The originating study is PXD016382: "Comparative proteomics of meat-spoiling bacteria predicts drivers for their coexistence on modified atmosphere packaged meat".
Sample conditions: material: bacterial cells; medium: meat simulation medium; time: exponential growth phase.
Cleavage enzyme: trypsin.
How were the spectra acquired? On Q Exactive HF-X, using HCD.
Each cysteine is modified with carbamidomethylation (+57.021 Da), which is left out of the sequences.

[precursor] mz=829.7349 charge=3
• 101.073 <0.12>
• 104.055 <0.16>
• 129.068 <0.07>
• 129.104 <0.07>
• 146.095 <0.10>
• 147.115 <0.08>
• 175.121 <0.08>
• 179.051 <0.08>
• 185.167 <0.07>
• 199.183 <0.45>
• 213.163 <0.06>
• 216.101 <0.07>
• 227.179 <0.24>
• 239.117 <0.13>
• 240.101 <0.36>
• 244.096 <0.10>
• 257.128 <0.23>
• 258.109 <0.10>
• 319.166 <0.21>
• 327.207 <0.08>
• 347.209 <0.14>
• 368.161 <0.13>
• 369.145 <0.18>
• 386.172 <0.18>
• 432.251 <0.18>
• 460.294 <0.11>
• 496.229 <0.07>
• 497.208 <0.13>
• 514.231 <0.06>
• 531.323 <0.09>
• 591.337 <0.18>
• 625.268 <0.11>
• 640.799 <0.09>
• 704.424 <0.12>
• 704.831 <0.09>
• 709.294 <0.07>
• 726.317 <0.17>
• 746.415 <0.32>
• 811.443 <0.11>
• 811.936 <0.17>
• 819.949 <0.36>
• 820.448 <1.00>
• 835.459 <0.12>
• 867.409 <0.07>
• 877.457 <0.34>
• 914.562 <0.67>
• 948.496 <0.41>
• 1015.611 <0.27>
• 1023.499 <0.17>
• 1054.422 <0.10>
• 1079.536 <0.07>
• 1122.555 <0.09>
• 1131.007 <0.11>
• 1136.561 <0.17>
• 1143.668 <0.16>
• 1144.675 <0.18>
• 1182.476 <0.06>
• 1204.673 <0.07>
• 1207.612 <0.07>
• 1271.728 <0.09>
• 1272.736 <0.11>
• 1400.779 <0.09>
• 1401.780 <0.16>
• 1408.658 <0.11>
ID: ILGDEGHLSNEDAGMAMSQVLGDK
Confidence in the match: 99%
Modifications: none; Molecular formula: C102H167N29O39S2; Theoretical neutral mass: 2486.1417 Da; Cleavages seen: 11 of 23; Residues the ladder does not order: G3-D12, S18-Q19, G22-D23
Peak assignments:
• 101.073 <0.12> (immonium Q)
• 104.055 <0.16> (immonium M)
• 129.068 <0.07> (none)
• 129.104 <0.07> (y1-H2O)
• 146.095 <0.10> (none)
• 147.115 <0.08> (y1)
• 175.121 <0.08> (none)
• 179.051 <0.08> (none)
• 185.167 <0.07> (none)
• 199.183 <0.45> (a2)
• 213.163 <0.06> (none)
• 216.101 <0.07> (none)
• 227.179 <0.24> (b2)
• 239.117 <0.13> (none)
• 240.101 <0.36> (none)
• 244.096 <0.10> (int. DAG)
• 257.128 <0.23> (none)
• 258.109 <0.10> (none)
• 319.166 <0.21> (y3)
• 327.207 <0.08> (none)
• 347.209 <0.14> (none)
• 368.161 <0.13> (none)
• 369.145 <0.18> (none)
• 386.172 <0.18> (none)
• 432.251 <0.18> (y4)
• 460.294 <0.11> (none)
• 496.229 <0.07> (none)
• 497.208 <0.13> (none)
• 514.231 <0.06> (none)
• 531.323 <0.09> (y5)
• 591.337 <0.18> (none)
• 625.268 <0.11> (none)
• 640.799 <0.09> (b12 2+)
• 704.424 <0.12> (none)
• 704.831 <0.09> (b14 2+)
• 709.294 <0.07> (none)
• 726.317 <0.17> (none)
• 746.415 <0.32> (y7)
• 811.443 <0.11> (none)
• 811.936 <0.17> (none)
• 819.949 <0.36> (none)
• 820.448 <1.00> (none)
• 835.459 <0.12> (none)
• 867.409 <0.07> (none)
• 877.457 <0.34> (y8)
• 914.562 <0.67> (none)
• 948.496 <0.41> (y9)
• 1015.611 <0.27> (none)
• 1023.499 <0.17> (none)
• 1054.422 <0.10> (none)
• 1079.536 <0.07> (y10)
• 1122.555 <0.09> (none)
• 1131.007 <0.11> (y22 2+)
• 1136.561 <0.17> (y11)
• 1143.668 <0.16> (none)
• 1144.675 <0.18> (none)
• 1182.476 <0.06> (none)
• 1204.673 <0.07> (none)
• 1207.612 <0.07> (none)
• 1271.728 <0.09> (none)
• 1272.736 <0.11> (none)
• 1400.779 <0.09> (none)
• 1401.780 <0.16> (none)
• 1408.658 <0.11> (b14)
Further peaks fit a co-eluting peptide: QQEQQTPIIMLTAR [z=2] - y1 175.121, b2 257.128, y3 347.209, b3 386.172, y4 460.294, b4 514.231, y5 591.337, y6 704.424, y8 914.562, y9 1015.611, y10 1143.668, y11 1271.728, y12 1400.779